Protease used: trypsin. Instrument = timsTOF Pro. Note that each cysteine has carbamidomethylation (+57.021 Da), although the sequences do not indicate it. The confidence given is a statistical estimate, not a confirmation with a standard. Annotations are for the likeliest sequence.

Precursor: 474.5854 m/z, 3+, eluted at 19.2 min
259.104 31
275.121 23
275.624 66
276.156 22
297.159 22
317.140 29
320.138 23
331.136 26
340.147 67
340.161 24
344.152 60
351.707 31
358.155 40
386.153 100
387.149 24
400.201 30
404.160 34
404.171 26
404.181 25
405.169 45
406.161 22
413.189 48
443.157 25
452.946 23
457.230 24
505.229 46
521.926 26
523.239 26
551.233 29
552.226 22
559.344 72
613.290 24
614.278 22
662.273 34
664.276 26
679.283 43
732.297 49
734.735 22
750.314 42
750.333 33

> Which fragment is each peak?
b3-H2O at 386.153, y5 at 559.344, b5++ at 340.147, internal-HFQ at 413.189, b5 at 679.283, b5-NH3 at 662.273, b6 at 750.333, b4 at 551.233, a4 at 523.239, b3 at 404.171, y2 at 276.156

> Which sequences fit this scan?
EHHFQAIALVEK
Certainty: 99%

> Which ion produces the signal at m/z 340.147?
The annotation at m/z 340.147 is b5++, which stands for the first 5 residues (EHHFQ), charge 2+.

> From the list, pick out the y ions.
y2 and y5.

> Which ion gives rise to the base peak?
For m/z 386.153, the assignment is b3-H2O: the first 3 residues (EHH), charge 1+ after loss of water.

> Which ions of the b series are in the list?
b3, b4, b5 and b6.